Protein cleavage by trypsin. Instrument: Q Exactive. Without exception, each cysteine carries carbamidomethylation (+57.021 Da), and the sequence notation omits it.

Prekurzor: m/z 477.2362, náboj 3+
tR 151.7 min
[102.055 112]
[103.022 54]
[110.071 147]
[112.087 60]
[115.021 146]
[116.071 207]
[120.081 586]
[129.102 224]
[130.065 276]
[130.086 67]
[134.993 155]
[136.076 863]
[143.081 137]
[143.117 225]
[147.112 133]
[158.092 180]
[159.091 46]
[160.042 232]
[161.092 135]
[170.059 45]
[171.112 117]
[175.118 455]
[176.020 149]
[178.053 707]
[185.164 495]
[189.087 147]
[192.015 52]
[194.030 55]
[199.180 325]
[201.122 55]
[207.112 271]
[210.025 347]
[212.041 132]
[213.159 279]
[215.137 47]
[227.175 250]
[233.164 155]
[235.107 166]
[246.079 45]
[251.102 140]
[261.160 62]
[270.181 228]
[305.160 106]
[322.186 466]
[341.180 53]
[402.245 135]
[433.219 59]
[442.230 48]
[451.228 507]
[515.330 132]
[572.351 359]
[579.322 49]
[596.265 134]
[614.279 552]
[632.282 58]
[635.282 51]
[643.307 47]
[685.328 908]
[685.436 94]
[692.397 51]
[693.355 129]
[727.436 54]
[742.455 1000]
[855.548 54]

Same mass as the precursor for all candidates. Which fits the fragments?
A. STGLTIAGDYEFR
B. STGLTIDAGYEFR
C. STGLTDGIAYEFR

Option C. For the b and y ions, the match counts are 4 for A, 4 for B and 6 for C.

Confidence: very high
Fragment matches:
- immonium E, 102.06
- immonium R-NH3, 112.09
- immonium F, 120.08
- immonium Y, 136.08
- y1-NH3, 158.09
- a2, 161.09
- y1, 175.12
- b2, 189.09
- y2-NH3, 305.16
- y2, 322.19
- b4-H2O, 341.18
- y3-H2O, 433.22
- b5-H2O, 442.23
- y3, 451.23
- b7-H2O, 614.28
- b7, 632.28
- y5, 685.33